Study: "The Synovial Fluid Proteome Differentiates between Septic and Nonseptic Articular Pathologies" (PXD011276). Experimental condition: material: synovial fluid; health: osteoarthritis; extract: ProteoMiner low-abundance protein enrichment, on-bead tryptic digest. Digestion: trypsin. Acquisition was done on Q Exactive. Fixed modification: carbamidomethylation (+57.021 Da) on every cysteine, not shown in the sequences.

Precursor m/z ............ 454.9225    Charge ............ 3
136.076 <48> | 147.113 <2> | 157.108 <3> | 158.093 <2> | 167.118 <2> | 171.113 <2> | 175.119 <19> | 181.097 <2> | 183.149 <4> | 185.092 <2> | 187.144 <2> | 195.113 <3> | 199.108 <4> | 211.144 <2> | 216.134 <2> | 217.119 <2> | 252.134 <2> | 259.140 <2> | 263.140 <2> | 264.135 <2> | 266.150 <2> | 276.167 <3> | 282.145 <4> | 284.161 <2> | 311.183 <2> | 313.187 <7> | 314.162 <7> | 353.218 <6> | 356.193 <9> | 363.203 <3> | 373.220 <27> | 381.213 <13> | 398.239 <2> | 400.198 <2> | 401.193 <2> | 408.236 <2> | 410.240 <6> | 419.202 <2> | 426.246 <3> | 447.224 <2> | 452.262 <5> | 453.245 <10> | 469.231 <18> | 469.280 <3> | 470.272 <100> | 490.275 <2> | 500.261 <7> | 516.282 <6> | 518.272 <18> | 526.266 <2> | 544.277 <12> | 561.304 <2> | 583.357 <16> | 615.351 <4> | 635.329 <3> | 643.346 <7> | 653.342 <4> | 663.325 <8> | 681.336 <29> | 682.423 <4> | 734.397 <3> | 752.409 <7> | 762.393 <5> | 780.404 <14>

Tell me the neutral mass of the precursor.
That works out to 1361.746 Da: (m/z − 1.00728) × 3.

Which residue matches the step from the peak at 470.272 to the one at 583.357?
The match is leucine or isoleucine (L/I): gap 113.085, residue mass 113.084.

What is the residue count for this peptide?
Peptide length = 12 residues.

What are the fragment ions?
{"136.076": "Y immonium", "157.108": "y1-H2O", "158.093": "y1-NH3", "167.118": "int(PP-CO)", "171.113": "int(PT-CO)", "175.119": "y1", "181.097": "int(PT-H2O)", "183.149": "int(LP-CO)", "185.092": "int(PS)", "195.113": "int(PP)", "199.108": "int(PT)", "211.144": "int(LP)", "259.140": "y2-NH3", "263.140": "int(VY)", "264.135": "int(PPS-H2O)", "266.150": "int(PSV-H2O)", "276.167": "y2", "282.145": "int(PPS)", "284.161": "int(PSV)", "314.162": "b3-H2O", "356.193": "y3-NH3", "373.220": "y3", "381.213": "int(PPSV)", "401.193": "b4-H2O", "419.202": "b4", "447.224": "int(PSVY)", "452.262": "y4-H2O", "453.245": "y4-NH3", "470.272": "y4", "490.275": "a5", "500.261": "b5-H2O", "518.272": "b5", "544.277": "int(PPSVY)", "583.357": "y5", "643.346": "int(PPSVYV)", "653.342": "a6", "663.325": "b6-H2O", "681.336": "b6", "682.423": "y6", "752.409": "a7", "762.393": "b7-H2O", "780.404": "b7"}

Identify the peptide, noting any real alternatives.
HPPSVYVLPPTR [high]

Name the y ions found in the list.
y1, y2, y3, y4, y5 and y6.

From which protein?
Ig mu chain C region (IGHM, A0A3Q2H908), residues 454 to 465.

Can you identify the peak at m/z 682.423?
Identity of m/z 682.423: y6 - the last 6 residues (VLPPTR), charge 1+.